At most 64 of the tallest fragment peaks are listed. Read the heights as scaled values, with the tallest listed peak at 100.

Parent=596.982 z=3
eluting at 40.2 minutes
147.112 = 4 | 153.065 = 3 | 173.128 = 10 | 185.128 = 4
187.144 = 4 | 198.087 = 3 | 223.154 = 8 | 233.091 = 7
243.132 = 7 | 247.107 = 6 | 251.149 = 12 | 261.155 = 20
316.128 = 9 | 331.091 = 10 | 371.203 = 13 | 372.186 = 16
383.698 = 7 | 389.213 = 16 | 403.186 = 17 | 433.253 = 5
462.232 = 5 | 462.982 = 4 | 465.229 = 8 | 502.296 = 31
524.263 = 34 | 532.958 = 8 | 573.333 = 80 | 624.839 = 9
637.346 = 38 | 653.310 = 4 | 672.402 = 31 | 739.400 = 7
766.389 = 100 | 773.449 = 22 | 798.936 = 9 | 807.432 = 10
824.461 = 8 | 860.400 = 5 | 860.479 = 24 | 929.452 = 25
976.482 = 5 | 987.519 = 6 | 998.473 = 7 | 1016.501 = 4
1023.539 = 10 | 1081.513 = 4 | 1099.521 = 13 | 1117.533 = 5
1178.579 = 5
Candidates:
1. HLLC(cam)LEYSTVAIQNK: 99%
Mods: carbamidomethylation on C4
Bond coverage: 12 of 14
Protein: Galactofuranosyltransferase GlfT2 (glfT2, A0R628)
Observed mass: 1787.924 Da
Order not fixed by the main ion series: H1-L2, L3-C4
Ions assigned: 147.112 y1 | 185.128 int(AI) | 223.154 a2 | 243.132 int(LE) | 251.149 b2 | 261.155 y2 | 371.203 y3-H2O | 372.186 y3-NH3 | 383.698 b6 2+ | 389.213 y3 | 465.229 b7 2+ | 502.296 y4 | 524.263 b4 | 573.333 y5 | 637.346 b5 | 672.402 y6 | 766.389 b6 | 773.449 y7 | 860.479 y8 | 929.452 b7 | 998.473 b8-H2O | 1023.539 y9 | 1099.521 b9-H2O | 1117.533 b9

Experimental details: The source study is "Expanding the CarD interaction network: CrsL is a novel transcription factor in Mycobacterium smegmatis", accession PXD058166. Biological source: Mycolicibacterium smegmatis. The sample: material: cells; genotype: ApeB-FLAG; treatment: anhydrotetracycline induction; dose: 10 ng/mL anhydrotetracycline; time: stationary phase (24 h); medium: Middlebrook 7H9 with 0.2% glycerol and 0.05% Tween 80; extract: anti-FLAG immunoprecipitation eluate. The proteins were cleaved with trypsin. MS/MS on Orbitrap Fusion Lumos, fragmentation by HCD.